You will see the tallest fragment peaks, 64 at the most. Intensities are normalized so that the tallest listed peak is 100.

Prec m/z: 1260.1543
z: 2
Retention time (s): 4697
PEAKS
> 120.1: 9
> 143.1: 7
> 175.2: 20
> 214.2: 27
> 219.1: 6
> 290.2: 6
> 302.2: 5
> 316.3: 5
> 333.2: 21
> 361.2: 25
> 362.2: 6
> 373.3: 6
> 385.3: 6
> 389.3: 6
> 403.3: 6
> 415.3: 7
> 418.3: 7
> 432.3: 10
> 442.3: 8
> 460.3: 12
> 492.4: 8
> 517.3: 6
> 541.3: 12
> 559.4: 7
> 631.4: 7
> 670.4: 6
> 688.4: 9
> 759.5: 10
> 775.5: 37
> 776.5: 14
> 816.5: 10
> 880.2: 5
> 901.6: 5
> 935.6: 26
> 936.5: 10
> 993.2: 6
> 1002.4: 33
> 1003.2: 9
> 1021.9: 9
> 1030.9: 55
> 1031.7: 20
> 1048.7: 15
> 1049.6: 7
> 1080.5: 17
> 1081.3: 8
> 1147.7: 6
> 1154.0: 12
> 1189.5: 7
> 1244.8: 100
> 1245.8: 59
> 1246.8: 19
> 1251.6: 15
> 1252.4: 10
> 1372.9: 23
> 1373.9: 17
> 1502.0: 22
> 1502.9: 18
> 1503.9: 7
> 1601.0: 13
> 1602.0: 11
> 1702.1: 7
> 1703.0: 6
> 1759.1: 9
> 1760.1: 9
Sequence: AAAFVGPFGTVEKPVLC[+57.0215]PSVTTDR (99%)
Modifications: carbamidomethylation on C17 | Monoisotopic mass: 2518.2890 Da | Error: +2.0 ppm | Share of listed intensity explained: 77% | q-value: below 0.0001 | Protein: Cytochrome c oxidase subunit, putative (TGME49_209260, A0A125YN86) | Protein positions: 172-195 | Protein's organism: Toxoplasma gondii | Precursor neutral mass: 2518.294 Da | Stretches of unproven order: P7-F8, E12-K13, P14-V15, P18-V20
Fragment assignments: 1244.8 = y11, 1245.8 = y11 isotope, 1030.9 = y19++, 775.5 = y7, 1002.4 = y18++, 214.2 = b3, 935.6 = y8, 361.2 = b4, 1372.9 = y12 or b14, 1502.0 = y13, 333.2 = a4, 175.2 = y1, 1502.9 = y13 isotope, 1080.5 = y20++, 1048.7 = y9, 1251.6 = precursor-H2O++, 776.5 = y7 isotope, 1601.0 = y14, 460.3 = b5, 1154.0 = y21++, 1602.0 = y14 isotope, 936.5 = y8 isotope, 432.3 = a5, 1759.1 = y16, 120.1 = F immonium, 1760.1 = y16 isotope, 442.3 = b5-H2O, 492.4 = y4, 143.1 = b2, 1702.1 = y15, 1189.5 = y22++, 1049.6 = y9 isotope, 1703.0 = y15 isotope, 373.3 = y3-H2O, 362.2 = b4 isotope, 993.2 = y18-H2O++, 517.3 = b6, 290.2 = y2, 880.2 = y16++, 901.6 = b10-H2O

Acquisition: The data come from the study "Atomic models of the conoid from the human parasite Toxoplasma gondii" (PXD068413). This one is from Toxoplasma gondii. The protease used was trypsin. Note that the instrument was Orbitrap Eclipse. Fragments were measured at unit resolution, so match them within 0.5 m/z.